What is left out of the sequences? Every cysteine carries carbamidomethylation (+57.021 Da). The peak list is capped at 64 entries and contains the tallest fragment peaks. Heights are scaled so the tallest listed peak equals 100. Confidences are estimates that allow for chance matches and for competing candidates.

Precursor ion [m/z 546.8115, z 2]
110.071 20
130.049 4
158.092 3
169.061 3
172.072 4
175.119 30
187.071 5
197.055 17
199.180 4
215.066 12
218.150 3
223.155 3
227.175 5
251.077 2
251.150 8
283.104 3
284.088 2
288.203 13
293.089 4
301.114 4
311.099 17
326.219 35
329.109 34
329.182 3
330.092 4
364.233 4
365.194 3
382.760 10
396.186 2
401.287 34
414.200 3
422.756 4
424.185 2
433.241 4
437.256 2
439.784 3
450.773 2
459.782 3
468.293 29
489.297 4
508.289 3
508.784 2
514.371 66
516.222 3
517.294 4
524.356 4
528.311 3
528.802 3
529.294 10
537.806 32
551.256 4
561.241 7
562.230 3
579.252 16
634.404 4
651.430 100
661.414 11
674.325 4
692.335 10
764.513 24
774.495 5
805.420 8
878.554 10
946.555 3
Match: [Acetyl]-DGNLHLLIR (confidence 85%)
Modifications: acetylation on the N-terminus
Mass error: -0.3 ppm
Explained intensity: 86%
Cleavages seen: 8 of 8
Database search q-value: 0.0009
Organism: Flavobacterium johnsoniae
Measured neutral mass: 1091.608 Da
Assigned peaks: 175.12 [y1]; 288.20 [y2]; 401.29 [y3]; 514.37 [y4]; 651.43 [y5]; 326.22 [y5++]; 764.51 [y6]; 382.76 [y6++]; 878.55 [y7]; 439.78 [y7++]; 468.29 [y8++]; 215.07 [b2]; 329.11 [b3]; 579.25 [b5]; 692.34 [b6]; 805.42 [b7]; 158.09 [y1-NH3]; 634.40 [y5-NH3]; 459.78 [y8-NH3++]; 197.06 [b2-H2O]; 311.10 [b3-H2O]; 424.19 [b4-H2O]; 561.24 [b5-H2O]; 562.23 [b5-NH3]; 674.33 [b6-H2O]; 130.05 [a1]; 187.07 [a2]; 301.11 [a3]; 551.26 [a5]; 537.81 [prec-H2O++]; 172.07 [internal-GN]; 199.18 [internal-LL-CO]; 223.16 [internal-LH-CO]; 227.18 [internal-LL]; 251.15 [internal-LH]; 364.23 [internal-LHL]; 365.19 [internal-NLH]; 110.07 [H immonium]

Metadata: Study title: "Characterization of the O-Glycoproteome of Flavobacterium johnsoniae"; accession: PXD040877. Sample origin: Flavobacterium johnsoniae UW101. Conditions of this sample: strain: UW101; extract: SDS-PAGE gel bands, trypsin digest. Proteolytic enzyme: trypsin. What were the spectra measured on? Orbitrap Fusion Lumos.